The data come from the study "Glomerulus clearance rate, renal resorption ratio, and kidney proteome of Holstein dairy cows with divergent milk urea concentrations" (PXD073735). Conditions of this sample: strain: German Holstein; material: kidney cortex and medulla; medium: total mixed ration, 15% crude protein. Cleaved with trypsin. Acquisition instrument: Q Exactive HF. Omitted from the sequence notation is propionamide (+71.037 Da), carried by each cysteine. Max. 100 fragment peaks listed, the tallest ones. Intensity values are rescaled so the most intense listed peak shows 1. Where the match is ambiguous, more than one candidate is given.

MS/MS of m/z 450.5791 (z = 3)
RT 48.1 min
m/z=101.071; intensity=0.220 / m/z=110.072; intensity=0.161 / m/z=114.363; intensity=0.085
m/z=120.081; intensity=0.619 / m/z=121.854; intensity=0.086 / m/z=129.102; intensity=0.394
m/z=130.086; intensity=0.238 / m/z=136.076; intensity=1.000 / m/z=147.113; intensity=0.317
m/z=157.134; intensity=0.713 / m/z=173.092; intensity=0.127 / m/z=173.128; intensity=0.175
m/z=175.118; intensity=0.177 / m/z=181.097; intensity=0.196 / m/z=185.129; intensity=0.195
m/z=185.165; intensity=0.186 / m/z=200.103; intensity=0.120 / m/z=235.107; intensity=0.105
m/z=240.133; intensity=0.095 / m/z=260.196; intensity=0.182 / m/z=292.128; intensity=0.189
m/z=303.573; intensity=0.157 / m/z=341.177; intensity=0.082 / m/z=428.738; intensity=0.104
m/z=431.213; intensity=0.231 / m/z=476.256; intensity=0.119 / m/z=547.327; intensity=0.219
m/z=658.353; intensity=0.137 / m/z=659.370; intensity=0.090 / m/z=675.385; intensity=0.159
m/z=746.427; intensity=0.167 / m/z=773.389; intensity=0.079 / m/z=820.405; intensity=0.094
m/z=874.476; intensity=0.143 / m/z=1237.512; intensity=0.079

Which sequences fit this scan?
AIYQQAQCLLK
Chance of being right: 99%

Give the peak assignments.
imm Q 101.07, y1-H2O 129.10, y1-NH3 130.09, imm Y 136.08, y1 147.11, a2 157.13, b2 185.13, internal QA 200.10, y2 260.20, internal YQ 292.13, b4 476.26, y4 547.33, y5-NH3 658.35, y5 675.39, y6 746.43, y7 874.48

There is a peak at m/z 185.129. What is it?
m/z 185.129 is labelled b2, which refers to the first 2 residues (AI), charge 1+.

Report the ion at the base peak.
The peak at m/z 136.076 is imm Y: the immonium ion of tyrosine.